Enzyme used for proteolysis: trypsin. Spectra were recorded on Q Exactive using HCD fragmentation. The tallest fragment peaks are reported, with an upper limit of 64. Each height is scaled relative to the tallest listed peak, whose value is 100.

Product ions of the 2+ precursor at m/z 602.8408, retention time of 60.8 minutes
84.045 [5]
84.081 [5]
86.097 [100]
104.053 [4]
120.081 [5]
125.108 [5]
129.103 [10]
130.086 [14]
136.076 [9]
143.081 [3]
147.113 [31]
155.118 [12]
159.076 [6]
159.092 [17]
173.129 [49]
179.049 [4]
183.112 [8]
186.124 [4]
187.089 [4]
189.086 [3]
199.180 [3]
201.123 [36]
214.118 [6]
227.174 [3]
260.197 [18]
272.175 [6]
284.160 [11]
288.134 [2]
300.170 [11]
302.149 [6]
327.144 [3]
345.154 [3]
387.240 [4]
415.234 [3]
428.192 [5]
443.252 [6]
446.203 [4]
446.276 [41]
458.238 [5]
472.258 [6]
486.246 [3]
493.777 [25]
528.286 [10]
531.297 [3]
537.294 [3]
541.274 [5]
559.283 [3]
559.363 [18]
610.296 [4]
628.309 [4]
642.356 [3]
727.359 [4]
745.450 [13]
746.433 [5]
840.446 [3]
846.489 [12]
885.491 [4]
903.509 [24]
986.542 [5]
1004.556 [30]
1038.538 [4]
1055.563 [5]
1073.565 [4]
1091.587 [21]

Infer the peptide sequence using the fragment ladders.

For precursor m/z 602.8408 and charge 2+: neutral mass 1203.667 Da.

y series read C-terminus first; origin at water plus a proton (19.018):
y1 147.113: +128.095 = K
y2 260.197: +113.084 = L/I
y3 446.276: +186.079 = W
y4 559.363: +113.087 = L/I
y6 846.489: +287.126 = a gap (could be M + R, or T + W, in either order)
y7 903.509: +57.020 = G
y8 1004.556: +101.047 = T
y9 1091.587: +87.031 = S
Delta (MH+ - last y): 113.09 = L/I

Sequence with mass gaps: LSTG[287.126]LWLK. Mass does not tell L from I, so L stands for either.

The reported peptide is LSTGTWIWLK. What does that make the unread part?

The gap of 287.126 is TW, calculated 287.127.
Total: 1203.665 Da calculated, 1203.667 Da from the precursor.

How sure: 99%
Ions assigned:
mz,ion
86.097,imm. L/I
173.129,a2
446.276,y3
201.123,b2
147.113,y1
1004.556,y8
493.777,y8-H2O++
903.509,y7
1091.587,y9
260.197,y2
559.363,y4
159.092,imm. W
130.086,y1-NH3
846.489,y6
284.160,b3-H2O
300.170,internal-WI
129.103,y1-H2O
183.112,b2-H2O
443.252,y7-H2O++
159.076,internal-TG
272.175,internal-WI-CO
986.542,y8-H2O
84.081,imm. K-NH3
458.238,internal-GTWI
628.309,b6-H2O
446.203,internal-TGTW
885.491,y7-H2O
345.154,internal-GTW
415.234,y6-NH3++
537.294,y9-H2O++
189.086,internal-ST
327.144,internal-GTW-H2O
288.134,internal-TW